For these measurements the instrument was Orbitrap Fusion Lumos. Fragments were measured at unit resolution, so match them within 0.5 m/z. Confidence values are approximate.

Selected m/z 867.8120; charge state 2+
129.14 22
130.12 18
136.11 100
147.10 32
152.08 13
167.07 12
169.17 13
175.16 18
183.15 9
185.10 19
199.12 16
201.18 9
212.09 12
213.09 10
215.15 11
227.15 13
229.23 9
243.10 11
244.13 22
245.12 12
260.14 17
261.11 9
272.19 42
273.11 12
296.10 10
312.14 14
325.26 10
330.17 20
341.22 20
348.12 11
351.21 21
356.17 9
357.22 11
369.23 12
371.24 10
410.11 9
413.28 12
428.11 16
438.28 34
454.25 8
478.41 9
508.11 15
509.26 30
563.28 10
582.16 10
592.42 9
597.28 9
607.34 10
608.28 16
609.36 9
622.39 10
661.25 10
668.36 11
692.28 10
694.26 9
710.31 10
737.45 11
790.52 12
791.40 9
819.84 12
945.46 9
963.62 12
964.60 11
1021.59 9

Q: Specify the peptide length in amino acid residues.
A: Its length is 14 residues.

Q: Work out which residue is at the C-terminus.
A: R = arginine.

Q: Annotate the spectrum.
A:
175.16	y1
243.10	b2-H2O
272.19	y2
341.22	y3-H3PO4
348.12	a3
438.28	y4-H3PO4
509.26	y5-H3PO4
607.34	y5
608.28	y6-H3PO4
737.45	y7-H3PO4
963.62	y9-H3PO4

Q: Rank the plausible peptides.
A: EMDMS(+79.97)PEEVAPS(+79.97)PR
Assignment confidence: near certain

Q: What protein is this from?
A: E3 ubiquitin-protein ligase TRIM32 (Trim32, Q8CH72), residues 326 to 339.

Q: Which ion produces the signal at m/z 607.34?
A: m/z 607.34 corresponds to y5, i.e. the last 5 residues (APSPR), charge 1+.

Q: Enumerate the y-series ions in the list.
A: y1, y2 and y5.